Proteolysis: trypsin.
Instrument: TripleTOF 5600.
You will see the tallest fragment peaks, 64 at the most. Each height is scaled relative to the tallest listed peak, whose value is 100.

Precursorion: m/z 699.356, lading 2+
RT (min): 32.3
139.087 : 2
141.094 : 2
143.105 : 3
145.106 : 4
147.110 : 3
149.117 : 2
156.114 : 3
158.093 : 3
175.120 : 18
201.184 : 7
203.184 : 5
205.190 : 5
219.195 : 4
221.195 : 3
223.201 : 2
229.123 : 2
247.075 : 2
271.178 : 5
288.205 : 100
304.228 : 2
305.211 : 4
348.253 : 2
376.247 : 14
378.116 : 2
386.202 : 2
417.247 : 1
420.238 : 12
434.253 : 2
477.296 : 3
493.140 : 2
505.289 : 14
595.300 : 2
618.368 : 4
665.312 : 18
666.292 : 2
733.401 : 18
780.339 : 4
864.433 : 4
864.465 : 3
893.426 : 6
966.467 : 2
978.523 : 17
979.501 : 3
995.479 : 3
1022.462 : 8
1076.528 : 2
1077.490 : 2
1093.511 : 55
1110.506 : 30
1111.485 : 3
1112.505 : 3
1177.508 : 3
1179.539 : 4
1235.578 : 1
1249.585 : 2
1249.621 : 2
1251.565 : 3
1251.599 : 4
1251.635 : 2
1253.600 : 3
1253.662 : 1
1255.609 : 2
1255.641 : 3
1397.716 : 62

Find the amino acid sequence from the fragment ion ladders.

Precursor at m/z 699.356 and 2+, hence neutral mass 1396.697 Da.

y series (read from the C-terminus; start 19.018, water plus a proton):
y1 175.120: +156.102 = R
y2 288.205: +113.085 = L/I
y? 665.312: +377.107 = a stretch of undetermined residues
y? 780.339: +115.027 = D
y? 893.426: +113.087 = L/I
y? 1022.462: +129.036 = E
From the last y ion up to MH+: 375.24 = A with the terminal +304.21

From a start of one proton (1.007), the b ions read from the N-terminal end:
b1 376.247: +375.240 = A with the terminal +304.21
b2 505.289: +129.042 = E
b3 618.368: +113.079 = L/I
b4 733.401: +115.033 = D
b5 864.433: +131.032 = M
b6 995.479: +131.046 = M
b7 1110.506: +115.027 = D
From the end of the b ladder to the whole peptide (MH+, less water): 269.19 = possibly L/I + R

Peptide match [+304.2054]-AEIDMMDIR; calc. mass 1396.700 Da. The ladders do not distinguish L from I.

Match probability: 0.99
Ions assigned: 158.093 [y1-NH3], 175.120 [y1], 247.075 [int DM], 271.178 [y2-NH3], 288.205 [y2], 305.211 [intact tag], 348.253 [a1], 376.247 [b1], 378.116 [int DMM], 386.202 [y3-NH3], 477.296 [a2], 493.140 [int DMMD], 505.289 [b2], 618.368 [b3], 665.312 [y5], 733.401 [b4], 780.339 [y6], 864.433 [b5], 893.426 [y7], 995.479 [b6], 1022.462 [y8], 1110.506 [b7]